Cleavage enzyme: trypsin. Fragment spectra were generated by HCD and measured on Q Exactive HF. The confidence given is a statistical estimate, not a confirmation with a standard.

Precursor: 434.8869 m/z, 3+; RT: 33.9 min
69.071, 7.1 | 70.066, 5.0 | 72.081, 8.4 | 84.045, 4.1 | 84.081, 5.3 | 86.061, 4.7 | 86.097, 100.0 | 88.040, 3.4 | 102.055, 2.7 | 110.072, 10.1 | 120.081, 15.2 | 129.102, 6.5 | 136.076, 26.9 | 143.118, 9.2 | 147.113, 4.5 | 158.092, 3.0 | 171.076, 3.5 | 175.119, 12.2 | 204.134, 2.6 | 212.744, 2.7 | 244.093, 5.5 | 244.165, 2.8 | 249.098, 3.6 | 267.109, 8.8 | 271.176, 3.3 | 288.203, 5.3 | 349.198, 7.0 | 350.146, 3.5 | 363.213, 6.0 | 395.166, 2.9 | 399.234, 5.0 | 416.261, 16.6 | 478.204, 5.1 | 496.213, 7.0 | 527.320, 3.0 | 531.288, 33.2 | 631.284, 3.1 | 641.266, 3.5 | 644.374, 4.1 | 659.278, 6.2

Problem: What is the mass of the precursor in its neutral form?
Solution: First m/z − 1.00728, then × 3: 1301.639 Da.

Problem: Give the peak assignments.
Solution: {"y1": 175.119, "y2": 288.203, "y3": 416.261, "y4": 531.288, "y5": 644.374, "b2": 267.109, "b5": 496.213, "b6": 659.278, "y1-NH3": 158.092, "y2-NH3": 271.176, "y3-NH3": 399.234, "b2-H2O": 249.098, "b3-H2O": 350.146, "b5-H2O": 478.204, "b6-H2O": 641.266, "a1": 102.055, "a6": 631.284, "DQ internal": 244.093, "imm. E-H2O": 84.045, "imm. L/I": 86.097, "imm. D": 88.040, "imm. H": 110.072, "imm. Y": 136.076}

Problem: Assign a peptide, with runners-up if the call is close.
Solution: EHTAGYIDQIR
Confidence: very high, 99%

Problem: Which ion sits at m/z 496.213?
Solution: Peak at m/z 496.213, assigned b5: the first 5 residues (EHTAG), charge 1+.

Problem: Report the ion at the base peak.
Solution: The m/z 86.097 peak is imm. L/I, meaning the immonium ion of leucine or isoleucine.